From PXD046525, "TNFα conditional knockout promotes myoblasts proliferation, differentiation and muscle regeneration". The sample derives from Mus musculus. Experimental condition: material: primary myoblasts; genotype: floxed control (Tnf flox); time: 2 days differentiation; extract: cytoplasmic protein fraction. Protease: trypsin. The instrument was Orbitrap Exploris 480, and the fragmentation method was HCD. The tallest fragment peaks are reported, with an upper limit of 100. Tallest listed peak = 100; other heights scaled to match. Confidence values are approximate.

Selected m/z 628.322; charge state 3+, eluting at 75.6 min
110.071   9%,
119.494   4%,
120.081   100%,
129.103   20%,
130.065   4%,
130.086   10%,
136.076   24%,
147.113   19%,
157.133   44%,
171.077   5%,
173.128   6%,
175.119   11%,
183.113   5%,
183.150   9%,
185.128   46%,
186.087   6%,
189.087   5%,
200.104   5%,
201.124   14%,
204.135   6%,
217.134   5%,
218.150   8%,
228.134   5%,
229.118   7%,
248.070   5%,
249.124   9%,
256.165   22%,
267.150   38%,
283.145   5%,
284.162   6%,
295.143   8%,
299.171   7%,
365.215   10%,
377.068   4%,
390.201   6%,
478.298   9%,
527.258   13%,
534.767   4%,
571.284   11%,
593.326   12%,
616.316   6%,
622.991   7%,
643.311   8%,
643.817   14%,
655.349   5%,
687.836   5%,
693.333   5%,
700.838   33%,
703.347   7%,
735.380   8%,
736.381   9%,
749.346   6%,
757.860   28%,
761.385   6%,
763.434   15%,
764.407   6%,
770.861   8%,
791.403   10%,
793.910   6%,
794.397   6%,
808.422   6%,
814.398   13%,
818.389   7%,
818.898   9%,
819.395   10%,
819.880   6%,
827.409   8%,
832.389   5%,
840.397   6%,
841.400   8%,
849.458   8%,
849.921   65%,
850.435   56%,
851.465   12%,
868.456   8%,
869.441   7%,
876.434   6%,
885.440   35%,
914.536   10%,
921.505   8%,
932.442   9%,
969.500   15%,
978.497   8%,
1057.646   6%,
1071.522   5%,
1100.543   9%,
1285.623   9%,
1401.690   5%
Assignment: LAALNPESNTSGLDIFAK + a sodium ion in place of a proton (+21.982 Da) (site open)
Probability: 0.90
Source protein: Chloride intracellular channel protein 1 (Clic1, Q9Z1Q5)
Residues: 96-113
Organism: Mus musculus
Interpreted peaks: 147.113 [y1] | 218.150 [y2] | 365.215 [y3] | 183.113 [y3++] | 478.298 [y4] | 593.326 [y5] | 763.434 [y7] | 700.838 [y13++] | 757.860 [y14++] | 814.398 [y15++] | 849.921 [y16++] | 885.440 [y17++] | 185.128 [b2] | 256.165 [b3] | 818.389 [b8] | 932.442 [b9] | 129.103 [y1-H2O] | 130.086 [y1-NH3] | 201.124 [y2-NH3] | 1285.623 [y12-H2O] | 643.311 [y12-H2O++] | 749.346 [y14-NH3++] | 841.400 [y16-NH3++] | 876.434 [y17-H2O++] | 157.133 [a2] | 171.077 [internal-TS-H2O] | 189.087 [internal-TS] | 228.134 [internal-LN] | 229.118 [internal-LD] | 299.171 [internal-ALN] | 120.081 [immonium F]